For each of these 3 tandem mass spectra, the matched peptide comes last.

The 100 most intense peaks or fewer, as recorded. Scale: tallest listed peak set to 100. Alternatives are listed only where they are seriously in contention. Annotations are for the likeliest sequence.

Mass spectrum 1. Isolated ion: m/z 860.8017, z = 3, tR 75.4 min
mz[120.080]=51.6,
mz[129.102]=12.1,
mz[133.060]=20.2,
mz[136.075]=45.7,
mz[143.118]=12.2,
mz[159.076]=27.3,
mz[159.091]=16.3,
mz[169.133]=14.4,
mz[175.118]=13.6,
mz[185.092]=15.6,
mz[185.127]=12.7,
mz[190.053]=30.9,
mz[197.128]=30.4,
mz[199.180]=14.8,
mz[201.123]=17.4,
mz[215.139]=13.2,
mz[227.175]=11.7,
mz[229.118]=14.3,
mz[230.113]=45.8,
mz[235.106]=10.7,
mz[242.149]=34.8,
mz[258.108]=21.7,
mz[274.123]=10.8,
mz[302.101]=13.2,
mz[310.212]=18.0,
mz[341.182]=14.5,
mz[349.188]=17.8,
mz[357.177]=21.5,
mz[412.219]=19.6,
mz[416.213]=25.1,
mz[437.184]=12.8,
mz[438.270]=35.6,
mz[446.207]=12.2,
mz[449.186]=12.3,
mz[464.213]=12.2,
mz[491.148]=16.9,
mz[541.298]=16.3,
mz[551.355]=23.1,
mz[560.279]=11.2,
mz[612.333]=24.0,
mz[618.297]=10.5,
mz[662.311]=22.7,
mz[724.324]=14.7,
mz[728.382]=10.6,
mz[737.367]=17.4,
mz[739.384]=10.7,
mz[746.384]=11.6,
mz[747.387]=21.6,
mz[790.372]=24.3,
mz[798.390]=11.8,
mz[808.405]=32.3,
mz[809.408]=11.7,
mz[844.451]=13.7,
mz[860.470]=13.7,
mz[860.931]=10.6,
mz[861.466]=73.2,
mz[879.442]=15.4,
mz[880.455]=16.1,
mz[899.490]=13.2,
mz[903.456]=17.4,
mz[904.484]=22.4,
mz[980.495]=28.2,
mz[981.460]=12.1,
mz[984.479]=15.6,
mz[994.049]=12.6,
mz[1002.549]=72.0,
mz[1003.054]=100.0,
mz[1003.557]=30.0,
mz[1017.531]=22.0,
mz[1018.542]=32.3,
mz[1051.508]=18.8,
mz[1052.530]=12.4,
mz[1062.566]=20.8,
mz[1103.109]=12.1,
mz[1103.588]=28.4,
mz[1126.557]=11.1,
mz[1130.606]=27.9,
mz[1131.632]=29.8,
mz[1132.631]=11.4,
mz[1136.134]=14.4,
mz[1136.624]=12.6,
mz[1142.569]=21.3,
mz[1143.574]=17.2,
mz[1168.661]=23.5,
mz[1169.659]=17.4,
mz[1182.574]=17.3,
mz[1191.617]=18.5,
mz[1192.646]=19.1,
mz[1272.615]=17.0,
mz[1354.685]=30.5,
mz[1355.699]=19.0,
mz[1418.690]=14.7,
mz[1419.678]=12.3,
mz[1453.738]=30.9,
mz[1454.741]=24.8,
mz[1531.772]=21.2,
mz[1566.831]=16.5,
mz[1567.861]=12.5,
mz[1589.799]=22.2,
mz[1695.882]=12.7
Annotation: {"1003.05": "y17++ isotope", "1002.55": "y17++", "120.08": "immonium F", "230.11": "b3+", "136.08": "immonium Y", "438.27": "internal-PVIQ", "1453.74": "y12+", "1354.69": "y11+", "1003.56": "y17++ 2nd isotope", "159.08": "b2+", "416.21": "y7-NH3++", "1454.74": "y12+ isotope", "551.36": "internal-PVIQI", "904.48": "y15++", "1062.57": "y9+", "1355.70": "y11+ isotope", "1191.62": "y10+", "310.21": "internal-IPV", "1566.83": "y13+", "464.21": "b5+", "446.21": "b5-H2O+"}
Match: TGAFSIPVIQIVYETLK[Label:13C(6)15N(2)]DQQEGK[Label:13C(6)15N(2)]
Confidence: high
Modifications: a heavy SILAC label on K17 and a heavy SILAC label on K23
Molecular formula: C104[13C]12H186N24[15N]4O37
Intensity explained: 33%

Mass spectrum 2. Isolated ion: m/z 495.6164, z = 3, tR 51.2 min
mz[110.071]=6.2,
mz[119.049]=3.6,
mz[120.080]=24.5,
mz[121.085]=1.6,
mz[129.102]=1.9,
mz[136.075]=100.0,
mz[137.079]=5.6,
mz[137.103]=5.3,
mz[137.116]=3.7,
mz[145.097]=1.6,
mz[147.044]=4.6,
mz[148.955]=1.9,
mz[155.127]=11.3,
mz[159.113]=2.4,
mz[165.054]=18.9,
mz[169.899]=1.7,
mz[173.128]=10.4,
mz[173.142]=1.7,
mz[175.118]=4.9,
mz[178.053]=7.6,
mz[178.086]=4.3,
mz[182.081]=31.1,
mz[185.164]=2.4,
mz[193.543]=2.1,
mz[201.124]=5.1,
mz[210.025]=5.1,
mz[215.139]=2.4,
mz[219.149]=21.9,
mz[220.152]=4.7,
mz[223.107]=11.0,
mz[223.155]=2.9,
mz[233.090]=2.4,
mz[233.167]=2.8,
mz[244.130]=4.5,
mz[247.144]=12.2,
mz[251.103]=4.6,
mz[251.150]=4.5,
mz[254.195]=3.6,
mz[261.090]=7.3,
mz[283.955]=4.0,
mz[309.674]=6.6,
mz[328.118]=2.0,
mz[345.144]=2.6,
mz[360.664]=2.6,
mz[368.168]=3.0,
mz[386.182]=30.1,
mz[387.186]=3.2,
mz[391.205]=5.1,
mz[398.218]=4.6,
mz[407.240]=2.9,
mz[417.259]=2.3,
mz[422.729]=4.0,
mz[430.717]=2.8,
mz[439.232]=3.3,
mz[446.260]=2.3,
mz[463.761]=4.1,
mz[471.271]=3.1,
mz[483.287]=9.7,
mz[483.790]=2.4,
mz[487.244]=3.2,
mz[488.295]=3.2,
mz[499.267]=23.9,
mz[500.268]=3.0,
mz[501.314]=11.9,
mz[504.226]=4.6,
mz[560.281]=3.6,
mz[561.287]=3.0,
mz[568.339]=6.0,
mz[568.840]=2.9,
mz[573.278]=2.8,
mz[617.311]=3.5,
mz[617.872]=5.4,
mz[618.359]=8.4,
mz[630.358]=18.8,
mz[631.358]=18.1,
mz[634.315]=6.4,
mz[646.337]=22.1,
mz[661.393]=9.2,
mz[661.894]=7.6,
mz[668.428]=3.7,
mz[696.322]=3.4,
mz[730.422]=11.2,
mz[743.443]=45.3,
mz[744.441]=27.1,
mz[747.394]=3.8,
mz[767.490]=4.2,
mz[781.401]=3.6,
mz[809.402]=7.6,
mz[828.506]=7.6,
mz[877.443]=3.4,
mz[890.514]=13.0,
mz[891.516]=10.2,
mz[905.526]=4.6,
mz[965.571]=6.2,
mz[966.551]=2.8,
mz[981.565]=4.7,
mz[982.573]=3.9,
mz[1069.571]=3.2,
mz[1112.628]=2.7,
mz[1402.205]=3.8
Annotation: {"136.08": "immonium Y", "155.13": "y1+", "223.11": "a2+", "483.29": "y8++", "661.39": "y12++", "828.51": "y7+", "661.89": "y12++ isotope", "110.07": "immonium H", "965.57": "y8+", "568.34": "y10++", "137.08": "immonium Y isotope", "617.87": "y11++", "251.10": "b2+", "244.13": "internal-SVG", "137.12": "y1-H2O+", "254.20": "y2+", "488.30": "y4+", "471.27": "y4-NH3+", "407.24": "internal-VGIH", "568.84": "y10++ isotope", "233.09": "b2-H2O+", "483.79": "y8++ isotope", "417.26": "y3+"}
Match: YSVGIHNLLAYVK[Label:13C(6)15N(2)]
Confidence: very high
Modifications: a heavy SILAC label on K13
Molecular formula: C64[13C]6H109N15[15N]2O18
Intensity explained: 28%

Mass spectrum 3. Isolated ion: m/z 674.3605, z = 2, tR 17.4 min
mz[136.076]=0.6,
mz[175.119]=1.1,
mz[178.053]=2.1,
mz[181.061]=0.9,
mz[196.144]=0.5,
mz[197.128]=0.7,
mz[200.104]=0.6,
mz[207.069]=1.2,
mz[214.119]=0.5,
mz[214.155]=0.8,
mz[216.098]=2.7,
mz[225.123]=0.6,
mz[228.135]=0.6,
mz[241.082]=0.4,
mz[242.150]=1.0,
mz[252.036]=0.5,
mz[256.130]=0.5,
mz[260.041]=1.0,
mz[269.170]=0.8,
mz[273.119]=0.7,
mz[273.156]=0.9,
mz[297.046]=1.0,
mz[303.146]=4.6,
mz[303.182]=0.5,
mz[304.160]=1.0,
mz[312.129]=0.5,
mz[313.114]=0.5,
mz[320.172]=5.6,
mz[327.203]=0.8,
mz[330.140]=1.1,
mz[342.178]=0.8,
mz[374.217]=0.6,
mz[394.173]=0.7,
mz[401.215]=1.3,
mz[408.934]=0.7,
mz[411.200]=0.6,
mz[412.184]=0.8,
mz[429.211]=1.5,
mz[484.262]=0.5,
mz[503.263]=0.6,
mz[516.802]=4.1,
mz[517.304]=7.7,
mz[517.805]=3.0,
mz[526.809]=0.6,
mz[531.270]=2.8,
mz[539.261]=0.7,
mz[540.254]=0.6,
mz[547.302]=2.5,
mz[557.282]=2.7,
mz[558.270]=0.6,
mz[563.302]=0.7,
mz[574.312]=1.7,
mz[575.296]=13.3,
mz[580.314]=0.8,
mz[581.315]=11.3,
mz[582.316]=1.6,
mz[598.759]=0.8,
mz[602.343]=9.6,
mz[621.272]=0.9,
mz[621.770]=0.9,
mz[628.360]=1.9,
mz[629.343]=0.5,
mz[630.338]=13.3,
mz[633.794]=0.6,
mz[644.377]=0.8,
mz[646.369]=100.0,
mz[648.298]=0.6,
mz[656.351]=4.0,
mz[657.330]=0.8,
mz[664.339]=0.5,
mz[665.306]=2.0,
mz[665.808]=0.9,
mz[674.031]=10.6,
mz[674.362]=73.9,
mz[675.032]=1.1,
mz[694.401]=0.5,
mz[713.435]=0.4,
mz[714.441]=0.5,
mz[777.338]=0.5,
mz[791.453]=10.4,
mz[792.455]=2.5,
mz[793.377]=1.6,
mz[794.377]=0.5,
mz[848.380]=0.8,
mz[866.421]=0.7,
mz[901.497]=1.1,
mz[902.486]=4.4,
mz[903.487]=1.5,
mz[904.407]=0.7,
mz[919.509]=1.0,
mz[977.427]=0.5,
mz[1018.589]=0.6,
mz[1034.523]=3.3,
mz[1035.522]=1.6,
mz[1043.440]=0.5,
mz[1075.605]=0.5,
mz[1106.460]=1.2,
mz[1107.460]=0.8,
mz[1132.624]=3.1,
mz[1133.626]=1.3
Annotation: {"674.36": "precursor++", "581.32": "y6+", "791.45": "y8+", "902.49": "y9-NH3+", "1132.62": "y12+", "216.10": "b2+", "792.46": "y8+ isotope", "582.32": "y6+ isotope", "429.21": "b5+", "903.49": "y9-NH3+ isotope", "1133.63": "y12+ isotope", "401.22": "a5+", "330.14": "b4+", "901.50": "y9-H2O+", "919.51": "y9+", "269.17": "y3+", "412.18": "b5-NH3+", "539.26": "b6-H2O+", "563.30": "y6-H2O+", "273.12": "b3+", "411.20": "b5-H2O+", "1018.59": "y10+", "313.11": "b4-NH3+", "694.40": "y7+", "1075.61": "y11+", "484.26": "y5+", "312.13": "b4-H2O+"}
Match: SQGGVQPIPSQGGK[Label:13C(6)15N(2)]
Confidence: high
Modifications: a heavy SILAC label on K14
Molecular formula: C50[13C]6H94N16[15N]2O20
Intensity explained: 35%

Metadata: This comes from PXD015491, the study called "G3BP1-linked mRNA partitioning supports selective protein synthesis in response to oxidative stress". The sample under study is from Homo sapiens. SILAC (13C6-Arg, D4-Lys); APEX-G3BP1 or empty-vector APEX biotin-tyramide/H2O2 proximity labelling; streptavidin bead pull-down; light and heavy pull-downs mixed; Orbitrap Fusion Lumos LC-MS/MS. The sample: strain: PC-3; material: cells; extract: streptavidin pull-down of APEX-biotinylated proteins; silac mix: light empty-vector APEX control and heavy APEX-G3BP1. The peptides come from proteins digested with trypsin. Recorded with HCD fragmentation (instrument: Orbitrap Fusion Lumos).